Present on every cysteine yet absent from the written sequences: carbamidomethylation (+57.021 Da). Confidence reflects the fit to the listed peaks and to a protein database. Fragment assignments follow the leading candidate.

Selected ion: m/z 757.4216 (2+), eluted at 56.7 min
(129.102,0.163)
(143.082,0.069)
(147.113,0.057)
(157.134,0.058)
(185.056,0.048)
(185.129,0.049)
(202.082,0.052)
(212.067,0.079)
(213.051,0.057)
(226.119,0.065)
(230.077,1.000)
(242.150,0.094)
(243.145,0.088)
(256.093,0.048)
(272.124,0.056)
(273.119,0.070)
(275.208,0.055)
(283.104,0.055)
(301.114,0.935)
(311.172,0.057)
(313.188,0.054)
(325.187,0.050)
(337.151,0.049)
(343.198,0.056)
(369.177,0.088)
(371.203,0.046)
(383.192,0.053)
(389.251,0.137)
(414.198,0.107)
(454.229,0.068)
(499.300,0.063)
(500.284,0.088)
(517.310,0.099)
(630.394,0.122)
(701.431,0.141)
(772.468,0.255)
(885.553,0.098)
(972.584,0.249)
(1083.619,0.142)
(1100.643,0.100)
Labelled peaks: 147.11 is y1 | 275.21 is y2 | 389.25 is y3 | 517.31 is y4 | 630.39 is y5 | 701.43 is y6 | 772.47 is y7 | 885.55 is y8 | 972.58 is y9 | 1100.64 is y10 | 230.08 is b2 | 301.11 is b3 | 414.20 is b4 | 129.10 is y1-18 | 499.30 is y4-18 | 500.28 is y4-17 | 1083.62 is y10-17 | 212.07 is b2-18 | 213.05 is b2-17 | 283.10 is b3-18 | 202.08 is a2 | 273.12 is a3 | 143.08 is int. AA | 157.13 is int. AL-28 | 185.13 is int. AL | 242.15 is int. LQ | 243.15 is int. NK | 313.19 is int. ALQ | 343.20 is int. SIAA | 371.20 is int. QNK
Putative IDs:
1. DNALQSIAALQNKK: 99%
Modifications: none; Molecular formula: C64H112N20O22; Mass error: +1.7 ppm; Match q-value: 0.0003; Organism: Treponema denticola; Observed mass: 1512.829 Da; Stretches of unproven order: D1-N2

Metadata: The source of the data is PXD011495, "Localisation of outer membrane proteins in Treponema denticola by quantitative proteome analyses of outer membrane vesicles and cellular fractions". Sample origin: Treponema denticola ATCC 35405. The sample: strain: ATCC 35405. For digestion, trypsin was used. Which instrument and fragmentation? Q Exactive and HCD.